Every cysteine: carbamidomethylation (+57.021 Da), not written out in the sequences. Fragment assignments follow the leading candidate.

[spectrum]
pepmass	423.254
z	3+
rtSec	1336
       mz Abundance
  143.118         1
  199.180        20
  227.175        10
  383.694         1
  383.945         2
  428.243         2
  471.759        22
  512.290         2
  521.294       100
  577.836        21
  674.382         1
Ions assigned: {"a2": 199.180, "b2": 227.175, "y8++": 428.243, "y9++": 471.759, "y10-H2O++": 512.290, "y10++": 521.294, "y11++": 577.836}
Top candidate: LLVSTRASAPPR
Chance of being right: 90%
PTMs: none
Formula: C55H98N18O16
Theoretical neutral mass: 1266.7408 Da
Explained intensity: 97%
Neutral mass: 1266.740 Da

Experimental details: Peptides were fragmented with HCD. Origin: chemical peptide synthesis.